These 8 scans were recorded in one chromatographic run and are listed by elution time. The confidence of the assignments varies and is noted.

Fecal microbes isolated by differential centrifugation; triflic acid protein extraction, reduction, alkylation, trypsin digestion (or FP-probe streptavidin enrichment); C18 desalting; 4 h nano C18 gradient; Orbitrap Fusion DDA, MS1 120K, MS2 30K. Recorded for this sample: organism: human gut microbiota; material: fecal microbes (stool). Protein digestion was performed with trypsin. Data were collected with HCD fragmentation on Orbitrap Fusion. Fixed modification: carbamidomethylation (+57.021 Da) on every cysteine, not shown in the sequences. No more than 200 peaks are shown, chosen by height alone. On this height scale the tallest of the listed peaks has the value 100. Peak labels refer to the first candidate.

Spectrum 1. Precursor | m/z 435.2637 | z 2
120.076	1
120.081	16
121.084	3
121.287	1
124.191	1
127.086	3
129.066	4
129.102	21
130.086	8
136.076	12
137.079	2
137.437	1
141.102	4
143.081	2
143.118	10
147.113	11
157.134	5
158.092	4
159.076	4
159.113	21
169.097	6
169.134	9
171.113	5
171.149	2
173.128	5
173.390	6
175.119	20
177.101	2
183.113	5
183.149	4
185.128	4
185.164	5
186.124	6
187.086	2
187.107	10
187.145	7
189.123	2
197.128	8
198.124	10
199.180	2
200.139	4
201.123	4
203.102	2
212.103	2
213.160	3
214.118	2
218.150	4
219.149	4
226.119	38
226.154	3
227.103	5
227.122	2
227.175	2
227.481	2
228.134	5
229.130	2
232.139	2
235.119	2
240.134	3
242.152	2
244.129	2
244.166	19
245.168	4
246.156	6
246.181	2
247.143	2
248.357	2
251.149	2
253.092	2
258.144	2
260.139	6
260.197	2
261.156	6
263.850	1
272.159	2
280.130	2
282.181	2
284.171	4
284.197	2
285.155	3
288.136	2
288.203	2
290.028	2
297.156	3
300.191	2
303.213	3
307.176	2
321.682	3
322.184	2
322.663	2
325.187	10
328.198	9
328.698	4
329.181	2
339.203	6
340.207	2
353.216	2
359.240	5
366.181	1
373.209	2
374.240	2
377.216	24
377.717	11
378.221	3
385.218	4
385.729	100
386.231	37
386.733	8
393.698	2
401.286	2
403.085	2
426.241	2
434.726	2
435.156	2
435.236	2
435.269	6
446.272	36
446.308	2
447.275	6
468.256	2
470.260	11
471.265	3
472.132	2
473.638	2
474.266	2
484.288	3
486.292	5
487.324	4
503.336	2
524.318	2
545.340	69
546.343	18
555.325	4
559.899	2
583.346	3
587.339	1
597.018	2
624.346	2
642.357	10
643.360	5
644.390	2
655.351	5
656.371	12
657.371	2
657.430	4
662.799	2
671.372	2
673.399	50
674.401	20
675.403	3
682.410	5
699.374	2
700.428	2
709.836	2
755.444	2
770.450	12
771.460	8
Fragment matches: 175.119 = y_1 +R, 246.156 = y_2 +A, 359.240 = y_3 +L, 446.272 = y_4 +S, 545.340 = y_5 +V, 673.399 = y_7 +AG, 770.450 = y_8 +P, 385.729 = y_8++, 197.128 = b_2 +VP, 325.187 = b_4 +AG, 158.092 = y_1-NH3, 229.130 = y_2-NH3, 656.371 = y_7-NH3, 328.198 = y_7-H2O++, 377.216 = y_8-NH3++, 307.176 = b_4-H2O, 169.134 = a_2, 129.066 = internal AG, 141.102 = internal PA-CO, 157.134 = internal LA-CO, 159.113 = internal VS-CO, 169.097 = internal PA, 173.128 = internal SL-CO, 183.113 = internal SL-H2O, 185.128 = internal LA, 187.107 = internal VS, 201.123 = internal SL, 226.119 = internal PAG, 228.134 = internal AGV, 244.129 = internal GVS, 272.159 = internal SLA, 282.181 = internal VSL-H2O, 300.191 = internal VSL, 227.122 = internal PAG M+1, 328.698 = y_7-H2O++ M+1, 377.717 = y_8-NH3++ M+1, 378.221 = y_8-NH3++ M+2, 386.231 = y_8++ M+1, 386.733 = y_8++ M+2, 447.275 = y_4 M+1, 546.343 = y_5 M+1, 657.371 = y_7-NH3 M+1, 674.401 = y_7 M+1, 675.403 = y_7 M+2, 771.460 = y_8 M+1
Proposed sequence: VPAGVSLAR
Confidence in the match: 95%

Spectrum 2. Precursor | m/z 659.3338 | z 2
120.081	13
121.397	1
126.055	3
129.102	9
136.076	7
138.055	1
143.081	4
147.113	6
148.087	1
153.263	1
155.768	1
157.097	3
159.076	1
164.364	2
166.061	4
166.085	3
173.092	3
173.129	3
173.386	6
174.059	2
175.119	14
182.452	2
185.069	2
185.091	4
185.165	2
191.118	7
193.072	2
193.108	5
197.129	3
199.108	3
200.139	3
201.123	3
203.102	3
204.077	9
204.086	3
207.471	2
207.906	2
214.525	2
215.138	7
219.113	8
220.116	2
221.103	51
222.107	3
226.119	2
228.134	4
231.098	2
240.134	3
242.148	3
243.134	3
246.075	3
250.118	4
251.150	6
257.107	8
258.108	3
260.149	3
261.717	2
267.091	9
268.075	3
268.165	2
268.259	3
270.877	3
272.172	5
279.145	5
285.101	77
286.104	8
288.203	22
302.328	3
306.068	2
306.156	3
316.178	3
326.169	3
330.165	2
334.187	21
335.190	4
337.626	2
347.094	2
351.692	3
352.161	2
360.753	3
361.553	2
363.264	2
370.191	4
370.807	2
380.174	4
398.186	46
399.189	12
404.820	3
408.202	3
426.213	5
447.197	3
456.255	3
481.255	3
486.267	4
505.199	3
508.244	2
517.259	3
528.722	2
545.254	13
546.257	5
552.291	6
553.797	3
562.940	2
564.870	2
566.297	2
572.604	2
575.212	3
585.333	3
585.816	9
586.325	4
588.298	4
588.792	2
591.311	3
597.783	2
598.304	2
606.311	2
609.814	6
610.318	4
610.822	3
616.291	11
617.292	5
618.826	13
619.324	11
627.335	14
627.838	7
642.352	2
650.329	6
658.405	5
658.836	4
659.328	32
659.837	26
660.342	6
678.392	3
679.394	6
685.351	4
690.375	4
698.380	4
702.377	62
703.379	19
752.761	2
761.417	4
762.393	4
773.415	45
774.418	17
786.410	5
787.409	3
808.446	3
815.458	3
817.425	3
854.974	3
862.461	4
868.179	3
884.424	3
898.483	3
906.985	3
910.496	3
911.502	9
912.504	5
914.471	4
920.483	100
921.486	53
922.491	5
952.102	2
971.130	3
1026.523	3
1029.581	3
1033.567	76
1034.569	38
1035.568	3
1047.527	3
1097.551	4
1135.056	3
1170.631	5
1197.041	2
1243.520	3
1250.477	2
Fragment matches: 175.119 = y_1 +R, 288.203 = y_2 +L, 702.377 = y_6, 351.692 = y_6++, 773.415 = y_7 +A, 920.483 = y_8 +F, 1033.567 = y_9 +L, 1170.631 = y_10 +H, 585.816 = y_10++, 285.101 = b_2 +M(+15.99)H, 398.186 = b_3 +L, 545.254 = b_4 +F, 616.291 = b_5 +A, 588.298 = y_5-NH3, 685.351 = y_6-NH3, 221.103 = b_2-CH4SO, 267.091 = b_2-H2O, 334.187 = b_3-CH4SO, 380.174 = b_3-H2O, 481.255 = b_4-CH4SO, 552.291 = b_5-CH4SO, 257.107 = a_2, 370.191 = a_3, 517.259 = a_4, 627.335 = prec-CH4SO++, 650.329 = prec-H2O++, 157.097 = internal PS-CO, 185.091 = internal PS, 191.118 = internal FA-CO, 203.102 = internal TE-CO, 215.138 = internal EL-CO, 219.113 = internal FA, 231.098 = internal TE, 243.134 = internal EL, 251.150 = internal HL, 120.081 = imm(F), 220.116 = internal FA M+1, 222.107 = b_2-CH4SO M+1, 258.108 = a_2 M+1, 286.104 = b_2 M+1, 335.190 = b_3-CH4SO M+1, 399.189 = b_3 M+1, 546.257 = b_4 M+1, 617.292 = b_5 M+1, 627.838 = prec-CH4SO++ M+1, 703.379 = y_6 M+1, 774.418 = y_7 M+1, 921.486 = y_8 M+1, 922.491 = y_8 M+2, 1034.569 = y_9 M+1, 1035.568 = y_9 M+2
Proposed sequence: M(+15.99)HLFAPSTELR
Confidence in the match: 99%

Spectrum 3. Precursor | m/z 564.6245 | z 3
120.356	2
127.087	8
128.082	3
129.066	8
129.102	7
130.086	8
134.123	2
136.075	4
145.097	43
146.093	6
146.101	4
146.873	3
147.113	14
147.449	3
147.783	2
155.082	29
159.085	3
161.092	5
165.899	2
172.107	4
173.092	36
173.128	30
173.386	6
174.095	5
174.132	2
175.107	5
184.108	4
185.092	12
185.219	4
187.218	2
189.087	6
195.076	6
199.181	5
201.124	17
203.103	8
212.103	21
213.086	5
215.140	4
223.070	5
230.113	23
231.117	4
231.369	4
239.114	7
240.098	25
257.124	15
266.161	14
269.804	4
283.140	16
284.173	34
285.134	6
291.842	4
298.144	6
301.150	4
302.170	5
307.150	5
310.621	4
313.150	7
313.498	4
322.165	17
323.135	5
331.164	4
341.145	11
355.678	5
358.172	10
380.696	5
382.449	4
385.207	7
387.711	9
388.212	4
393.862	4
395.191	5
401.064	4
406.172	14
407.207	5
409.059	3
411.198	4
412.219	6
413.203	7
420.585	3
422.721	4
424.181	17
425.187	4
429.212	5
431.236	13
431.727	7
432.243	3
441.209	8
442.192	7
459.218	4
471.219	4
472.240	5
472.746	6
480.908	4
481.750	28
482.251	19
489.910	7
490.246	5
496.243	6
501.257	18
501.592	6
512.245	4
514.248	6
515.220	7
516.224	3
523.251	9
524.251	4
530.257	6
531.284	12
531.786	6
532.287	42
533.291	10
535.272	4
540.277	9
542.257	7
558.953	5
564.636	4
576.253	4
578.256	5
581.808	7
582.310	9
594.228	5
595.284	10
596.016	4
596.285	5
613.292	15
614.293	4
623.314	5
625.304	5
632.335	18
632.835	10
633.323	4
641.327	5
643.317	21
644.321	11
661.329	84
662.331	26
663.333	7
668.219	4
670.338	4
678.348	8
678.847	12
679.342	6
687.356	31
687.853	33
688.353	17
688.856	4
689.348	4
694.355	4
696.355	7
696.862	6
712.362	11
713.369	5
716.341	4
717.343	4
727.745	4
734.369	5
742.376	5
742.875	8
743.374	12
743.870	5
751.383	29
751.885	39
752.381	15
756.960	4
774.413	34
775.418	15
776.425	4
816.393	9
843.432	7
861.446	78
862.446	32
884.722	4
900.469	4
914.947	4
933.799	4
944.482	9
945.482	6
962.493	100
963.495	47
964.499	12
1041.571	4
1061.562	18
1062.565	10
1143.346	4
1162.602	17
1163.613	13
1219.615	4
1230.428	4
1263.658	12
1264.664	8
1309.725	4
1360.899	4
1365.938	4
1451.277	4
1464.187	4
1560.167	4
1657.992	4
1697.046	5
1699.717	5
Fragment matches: 147.113 = y_1 +K, 284.173 = y_2 +H, 431.236 = y_3 +F, 532.287 = y_4 +T, 661.329 = y_5 +E, 774.413 = y_6 +I, 387.711 = y_6++, 861.446 = y_7 +S, 962.493 = y_8 +T, 481.750 = y_8++, 1061.562 = y_9 +V, 531.284 = y_9++, 1162.602 = y_10 +T, 581.808 = y_10++, 1263.658 = y_11 +T, 632.335 = y_11++, 696.355 = y_12++ +Q, 173.092 = b_2 +AT, 301.150 = b_3 +Q, 429.212 = b_4 +Q, 530.257 = b_5 +T, 129.102 = y_1-H2O, 130.086 = y_1-NH3, 266.161 = y_2-H2O, 643.317 = y_5-H2O, 322.165 = y_5-H2O++, 843.432 = y_7-H2O, 944.482 = y_8-H2O, 472.746 = y_8-H2O++, 687.356 = y_12-H2O++, 687.853 = y_12-NH3++, 751.383 = y_13-H2O++, 155.082 = b_2-H2O, 283.140 = b_3-H2O, 411.198 = b_4-H2O, 512.245 = b_5-H2O, 613.292 = b_6-H2O, 712.362 = b_7-H2O, 145.097 = a_2, 558.953 = prec-NH3+++, 161.092 = internal TS-CO, 173.128 = internal TV-CO, 175.107 = internal TT-CO, 185.092 = internal TT-H2O, 189.087 = internal TS, 201.124 = internal TV, 203.103 = internal TT, 212.103 = internal TQ-H2O, 230.113 = internal TQ, 257.124 = internal QQ, 285.134 = internal FH, 302.170 = internal TTV, 358.172 = internal TQQ, 459.218 = internal TQQT, 146.101 = a_2 M+1, 174.095 = b_2 M+1, 174.132 = internal TV-CO M+1, 231.117 = internal TQ M+1, 388.212 = y_6++ M+1, 432.243 = y_3 M+1, 482.251 = y_8++ M+1, 531.786 = y_9++ M+1, 533.291 = y_4 M+1, 582.310 = y_10++ M+1, 614.293 = b_6-H2O M+1, 632.835 = y_11++ M+1, 644.321 = y_5-H2O M+1, 662.331 = y_5 M+1, 663.333 = y_5 M+2, 688.353 = y_12-NH3++ M+1, 688.856 = y_12-NH3++ M+2, 696.862 = y_12++ M+1, 713.369 = b_7-H2O M+1, 751.885 = y_13-H2O++ M+1, 752.381 = y_13-H2O++ M+2, 775.418 = y_6 M+1, 776.425 = y_6 M+2, 862.446 = y_7 M+1, 945.482 = y_8-H2O M+1, 963.495 = y_8 M+1, 964.499 = y_8 M+2, 1062.565 = y_9 M+1, 1163.613 = y_10 M+1, 1264.664 = y_11 M+1
Proposed sequence: ATQQTTVTSIETFHK
Confidence in the match: 99%

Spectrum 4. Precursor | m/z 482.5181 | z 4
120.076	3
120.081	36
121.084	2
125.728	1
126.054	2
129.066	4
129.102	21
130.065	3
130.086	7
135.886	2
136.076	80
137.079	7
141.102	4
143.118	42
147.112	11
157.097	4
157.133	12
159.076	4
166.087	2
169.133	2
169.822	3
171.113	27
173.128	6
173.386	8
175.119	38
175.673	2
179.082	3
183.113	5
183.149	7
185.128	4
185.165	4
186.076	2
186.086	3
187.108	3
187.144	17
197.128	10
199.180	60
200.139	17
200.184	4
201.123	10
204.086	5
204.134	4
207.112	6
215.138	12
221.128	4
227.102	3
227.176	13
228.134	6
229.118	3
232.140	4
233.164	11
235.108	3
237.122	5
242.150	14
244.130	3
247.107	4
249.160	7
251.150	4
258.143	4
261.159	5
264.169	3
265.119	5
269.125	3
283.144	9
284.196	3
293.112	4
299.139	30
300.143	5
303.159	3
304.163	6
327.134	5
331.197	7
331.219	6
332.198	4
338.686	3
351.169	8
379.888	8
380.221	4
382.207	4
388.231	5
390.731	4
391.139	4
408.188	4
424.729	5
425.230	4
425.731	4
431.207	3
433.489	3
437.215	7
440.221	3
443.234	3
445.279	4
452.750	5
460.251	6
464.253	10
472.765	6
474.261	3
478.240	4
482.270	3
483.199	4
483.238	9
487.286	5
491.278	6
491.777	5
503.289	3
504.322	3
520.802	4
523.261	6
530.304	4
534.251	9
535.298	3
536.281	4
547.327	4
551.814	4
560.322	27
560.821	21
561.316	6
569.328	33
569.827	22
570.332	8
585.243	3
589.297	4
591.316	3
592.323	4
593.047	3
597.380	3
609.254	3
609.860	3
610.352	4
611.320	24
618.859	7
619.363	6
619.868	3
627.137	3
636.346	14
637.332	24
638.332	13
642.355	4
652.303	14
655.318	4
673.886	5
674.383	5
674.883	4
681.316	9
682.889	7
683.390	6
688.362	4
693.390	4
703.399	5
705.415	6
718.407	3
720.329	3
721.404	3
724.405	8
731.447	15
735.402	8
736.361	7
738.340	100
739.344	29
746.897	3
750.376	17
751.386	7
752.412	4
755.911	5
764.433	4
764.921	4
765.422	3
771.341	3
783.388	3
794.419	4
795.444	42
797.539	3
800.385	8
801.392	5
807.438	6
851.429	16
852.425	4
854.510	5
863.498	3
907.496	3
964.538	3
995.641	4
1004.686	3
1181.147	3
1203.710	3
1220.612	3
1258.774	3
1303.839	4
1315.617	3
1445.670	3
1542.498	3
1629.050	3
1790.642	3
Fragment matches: 175.119 = y_1 +R, 331.219 = y_2 +R, 520.802 = y_8++, 569.328 = y_9++ +P, 379.888 = y_9+++, 618.859 = y_10++ +V, 682.889 = y_11++ +Q, 171.113 = b_2 +IG, 228.134 = b_3 +G, 390.731 = y_6-H2O++, 560.322 = y_9-H2O++, 609.860 = y_10-H2O++, 610.352 = y_10-NH3++, 673.886 = y_11-H2O++, 755.911 = y_12-NH3++, 382.207 = b_5-H2O, 143.118 = a_2, 200.139 = a_3, 186.086 = internal GGA, 482.270 = internal EVRP, 136.076 = imm(Y), 137.079 = imm(Y) M+1, 380.221 = y_9+++ M+1, 560.821 = y_9-H2O++ M+1, 569.827 = y_9++ M+1, 570.332 = y_9++ M+2, 619.363 = y_10++ M+1, 619.868 = y_10++ M+2, 674.383 = y_11-H2O++ M+1, 674.883 = y_11-H2O++ M+2, 683.390 = y_11++ M+1
Proposed sequence: IGGATYQVPIEVRPDRR
Confidence in the match: 98%

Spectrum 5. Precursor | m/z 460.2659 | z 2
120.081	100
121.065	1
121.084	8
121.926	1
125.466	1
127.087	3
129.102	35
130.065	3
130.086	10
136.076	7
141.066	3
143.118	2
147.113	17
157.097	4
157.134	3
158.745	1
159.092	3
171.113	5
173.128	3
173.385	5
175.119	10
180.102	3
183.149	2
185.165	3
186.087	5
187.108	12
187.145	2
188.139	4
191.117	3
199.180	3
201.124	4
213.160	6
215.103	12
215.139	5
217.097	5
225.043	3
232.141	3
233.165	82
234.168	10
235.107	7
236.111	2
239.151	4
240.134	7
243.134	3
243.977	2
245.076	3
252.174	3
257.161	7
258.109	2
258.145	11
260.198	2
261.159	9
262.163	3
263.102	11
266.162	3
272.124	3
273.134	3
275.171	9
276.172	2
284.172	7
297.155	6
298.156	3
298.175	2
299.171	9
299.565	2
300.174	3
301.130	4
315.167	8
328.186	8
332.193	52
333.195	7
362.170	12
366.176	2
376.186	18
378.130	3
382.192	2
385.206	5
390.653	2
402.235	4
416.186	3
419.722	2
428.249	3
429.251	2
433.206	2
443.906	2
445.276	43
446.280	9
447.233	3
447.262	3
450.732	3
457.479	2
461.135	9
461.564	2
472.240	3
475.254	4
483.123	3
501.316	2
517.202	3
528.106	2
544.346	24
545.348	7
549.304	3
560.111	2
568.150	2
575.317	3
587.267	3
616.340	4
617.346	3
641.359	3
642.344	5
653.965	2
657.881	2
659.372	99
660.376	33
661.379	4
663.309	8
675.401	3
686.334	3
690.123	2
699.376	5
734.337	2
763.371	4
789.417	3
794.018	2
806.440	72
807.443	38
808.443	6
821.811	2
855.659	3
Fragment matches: 147.113 = y_1 +K, 275.171 = y_2 +Q, 332.193 = y_3 +G, 445.276 = y_4 +L, 544.346 = y_5 +V, 659.372 = y_6 +D, 806.440 = y_7 +F, 261.159 = b_2 +IF, 376.186 = b_3 +D, 475.254 = b_4 +V, 129.102 = y_1-H2O, 130.086 = y_1-NH3, 257.161 = y_2-H2O, 258.145 = y_2-NH3, 315.167 = y_3-NH3, 428.249 = y_4-NH3, 641.359 = y_6-H2O, 642.344 = y_6-NH3, 789.417 = y_7-NH3, 233.165 = a_2, 447.262 = a_4, 143.118 = internal LG-CO, 171.113 = internal LG, 185.165 = internal VL-CO, 186.087 = internal GQ, 187.108 = internal DV-CO, 213.160 = internal VL, 215.103 = internal DV, 235.107 = internal FD-CO, 263.102 = internal FD, 299.171 = internal LGQ, 328.186 = internal DVL, 362.170 = internal FDV, 385.206 = internal DVLG, 120.081 = imm(F), 121.084 = imm(F) M+1, 234.168 = a_2 M+1, 236.111 = internal FD-CO M+1, 262.163 = b_2 M+1, 276.172 = y_2 M+1, 300.174 = internal LGQ M+1, 333.195 = y_3 M+1, 446.280 = y_4 M+1, 545.348 = y_5 M+1, 660.376 = y_6 M+1, 661.379 = y_6 M+2, 807.443 = y_7 M+1, 808.443 = y_7 M+2
Proposed sequence: IFDVLGQK
Confidence in the match: 98%

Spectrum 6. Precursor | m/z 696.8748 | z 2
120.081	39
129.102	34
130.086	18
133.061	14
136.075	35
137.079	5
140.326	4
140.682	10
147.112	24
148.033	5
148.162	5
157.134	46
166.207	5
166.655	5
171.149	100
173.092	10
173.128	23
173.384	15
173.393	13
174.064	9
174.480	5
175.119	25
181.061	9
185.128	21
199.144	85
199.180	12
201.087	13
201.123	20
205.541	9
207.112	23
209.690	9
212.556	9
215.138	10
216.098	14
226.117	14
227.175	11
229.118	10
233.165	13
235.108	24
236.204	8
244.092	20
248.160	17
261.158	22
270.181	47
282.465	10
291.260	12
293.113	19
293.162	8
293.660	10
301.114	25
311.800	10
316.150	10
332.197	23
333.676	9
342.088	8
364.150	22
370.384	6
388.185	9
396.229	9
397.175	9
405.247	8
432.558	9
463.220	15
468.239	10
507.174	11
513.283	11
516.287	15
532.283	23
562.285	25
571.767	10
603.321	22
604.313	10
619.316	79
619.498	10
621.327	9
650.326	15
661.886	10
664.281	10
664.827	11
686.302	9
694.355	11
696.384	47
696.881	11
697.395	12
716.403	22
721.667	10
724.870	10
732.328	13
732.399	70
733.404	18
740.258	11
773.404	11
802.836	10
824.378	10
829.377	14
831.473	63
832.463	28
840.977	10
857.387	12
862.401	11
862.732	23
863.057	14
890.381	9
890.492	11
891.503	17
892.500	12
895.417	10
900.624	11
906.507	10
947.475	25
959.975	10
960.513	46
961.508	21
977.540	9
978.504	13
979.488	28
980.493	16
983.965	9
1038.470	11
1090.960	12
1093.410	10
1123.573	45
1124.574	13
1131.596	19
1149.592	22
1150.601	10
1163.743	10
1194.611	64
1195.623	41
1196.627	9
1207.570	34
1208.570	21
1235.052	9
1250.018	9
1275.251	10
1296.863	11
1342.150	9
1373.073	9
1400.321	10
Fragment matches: 175.119 = y_1 +R, 532.283 = y_5, 619.316 = y_6 +S, 732.399 = y_7 +I, 831.473 = y_8 +V, 960.513 = y_9 +E, 1123.573 = y_10 +Y, 1194.611 = y_11 +A, 199.144 = b_2 +VV, 270.181 = b_3 +A, 562.285 = b_5 +YE, 171.149 = a_2, 696.881 = prec++, 364.150 = internal AYE, 388.185 = internal SSNV, 463.220 = internal VAYE, 136.075 = imm(Y), 137.079 = imm(Y) M+1, 733.404 = y_7 M+1, 961.508 = y_9 M+1, 1124.574 = y_10 M+1, 1195.623 = y_11 M+1, 1196.627 = y_11 M+2
Proposed sequence: VVAYEVISSNVGR
Confidence in the match: 95%

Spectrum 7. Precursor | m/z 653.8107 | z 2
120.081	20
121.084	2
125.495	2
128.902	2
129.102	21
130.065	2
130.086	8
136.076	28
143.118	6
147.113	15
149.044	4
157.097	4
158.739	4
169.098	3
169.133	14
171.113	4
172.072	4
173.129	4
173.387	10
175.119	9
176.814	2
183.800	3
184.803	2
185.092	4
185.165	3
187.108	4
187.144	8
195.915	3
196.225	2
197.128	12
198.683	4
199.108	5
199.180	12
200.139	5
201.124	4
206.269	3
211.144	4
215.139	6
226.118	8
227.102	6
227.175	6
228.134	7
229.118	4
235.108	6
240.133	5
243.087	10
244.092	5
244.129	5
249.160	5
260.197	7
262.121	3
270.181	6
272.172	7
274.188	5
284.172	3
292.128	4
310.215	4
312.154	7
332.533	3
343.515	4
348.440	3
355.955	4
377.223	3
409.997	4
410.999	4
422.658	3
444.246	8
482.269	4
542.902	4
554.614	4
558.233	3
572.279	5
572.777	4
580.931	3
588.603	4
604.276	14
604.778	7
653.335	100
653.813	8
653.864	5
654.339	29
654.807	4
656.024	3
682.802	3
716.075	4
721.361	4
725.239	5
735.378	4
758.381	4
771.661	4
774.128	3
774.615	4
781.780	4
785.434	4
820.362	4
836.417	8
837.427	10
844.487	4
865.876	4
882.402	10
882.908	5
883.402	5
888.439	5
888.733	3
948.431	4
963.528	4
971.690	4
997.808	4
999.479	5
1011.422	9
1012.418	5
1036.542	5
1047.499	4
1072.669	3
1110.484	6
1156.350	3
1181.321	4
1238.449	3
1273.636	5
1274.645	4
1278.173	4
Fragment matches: no ion series assigned
Proposed sequence: none found

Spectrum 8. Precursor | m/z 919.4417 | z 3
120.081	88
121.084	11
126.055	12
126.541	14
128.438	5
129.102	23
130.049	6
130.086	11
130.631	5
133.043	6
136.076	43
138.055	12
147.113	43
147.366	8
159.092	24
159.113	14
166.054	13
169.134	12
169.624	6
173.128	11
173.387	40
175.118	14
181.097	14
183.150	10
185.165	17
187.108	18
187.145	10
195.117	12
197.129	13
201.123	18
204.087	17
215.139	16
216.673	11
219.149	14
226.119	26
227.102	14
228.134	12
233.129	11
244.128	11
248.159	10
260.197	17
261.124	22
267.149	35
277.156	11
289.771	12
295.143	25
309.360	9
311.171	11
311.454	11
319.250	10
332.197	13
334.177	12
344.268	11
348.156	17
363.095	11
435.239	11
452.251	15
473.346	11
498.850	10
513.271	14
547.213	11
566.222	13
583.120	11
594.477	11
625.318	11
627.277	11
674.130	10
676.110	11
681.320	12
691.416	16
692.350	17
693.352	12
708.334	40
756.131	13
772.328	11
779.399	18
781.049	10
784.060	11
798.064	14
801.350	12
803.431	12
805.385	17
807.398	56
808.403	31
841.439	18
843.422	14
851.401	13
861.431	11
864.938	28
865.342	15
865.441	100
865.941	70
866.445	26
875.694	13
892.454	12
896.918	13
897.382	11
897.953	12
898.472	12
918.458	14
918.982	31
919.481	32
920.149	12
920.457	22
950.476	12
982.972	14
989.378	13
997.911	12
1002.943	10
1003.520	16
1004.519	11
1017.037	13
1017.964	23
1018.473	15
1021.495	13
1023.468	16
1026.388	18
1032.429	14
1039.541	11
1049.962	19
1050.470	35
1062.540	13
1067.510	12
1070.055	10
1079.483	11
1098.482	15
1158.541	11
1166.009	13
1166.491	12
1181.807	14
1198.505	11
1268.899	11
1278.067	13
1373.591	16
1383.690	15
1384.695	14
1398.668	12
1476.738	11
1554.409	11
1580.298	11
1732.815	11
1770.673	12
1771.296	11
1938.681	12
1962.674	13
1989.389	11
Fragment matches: no ion series assigned
Proposed sequence: none found